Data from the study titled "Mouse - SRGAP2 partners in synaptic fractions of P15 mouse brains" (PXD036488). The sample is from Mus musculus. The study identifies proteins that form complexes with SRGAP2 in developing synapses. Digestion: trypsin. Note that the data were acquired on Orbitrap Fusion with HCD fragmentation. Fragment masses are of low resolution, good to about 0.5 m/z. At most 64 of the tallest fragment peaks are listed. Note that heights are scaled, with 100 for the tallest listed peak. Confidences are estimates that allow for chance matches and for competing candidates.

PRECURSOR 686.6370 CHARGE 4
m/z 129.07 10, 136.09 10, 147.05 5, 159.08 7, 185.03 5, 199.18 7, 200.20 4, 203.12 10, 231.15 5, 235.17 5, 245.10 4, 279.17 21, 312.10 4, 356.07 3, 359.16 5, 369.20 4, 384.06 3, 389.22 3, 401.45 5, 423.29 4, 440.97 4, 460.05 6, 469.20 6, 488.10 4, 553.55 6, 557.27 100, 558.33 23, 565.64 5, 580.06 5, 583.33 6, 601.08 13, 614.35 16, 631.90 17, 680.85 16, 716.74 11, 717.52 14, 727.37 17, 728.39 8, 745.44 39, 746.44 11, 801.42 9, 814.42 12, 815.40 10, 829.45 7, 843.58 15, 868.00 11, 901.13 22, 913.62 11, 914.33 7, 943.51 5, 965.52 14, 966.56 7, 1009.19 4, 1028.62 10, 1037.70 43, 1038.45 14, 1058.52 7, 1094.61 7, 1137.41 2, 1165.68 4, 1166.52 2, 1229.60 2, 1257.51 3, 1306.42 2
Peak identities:
mz,ion
359.16,y3 +AIR
460.05,y4 +T
557.27,y5 +P
279.17,y5^2
727.37,y7 +GI
814.42,y8 +S
943.51,y9 +E
1058.52,y10 +D
1165.68,b10
583.33,b10^2
631.90,b11^2 +P
716.74,b13^2 +GI
745.44,b14^2 +G
843.58,b16^2 +PV
901.13,b17^2 +D
601.08,b17^3
965.52,b18^2 +E
1009.19,b19^2 +S
1037.70,b20^2 +G
1028.62,b20-18^2
129.07,a1 or b2^2
136.09,imm. Y
558.33,y5 iso1
728.39,y7 iso1
1166.52,b10 iso1
ID: RVTVIKAPHYPGIGPVDESGIPTAIR - 0.99
Theoretical neutral mass: 2742.5181 Da
Precursor mass error: +0.3 ppm
Explained intensity: 62%
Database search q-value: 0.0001
Protein: Sorbin and SH3 domain-containing protein 2 (Sorbs2, Q3UTJ2)
Protein positions: 163-188
Measured neutral mass: 2742.519 Da
Residues whose order the peaks leave open: R1-Y10, G12-I13, P15-V16, A24-R26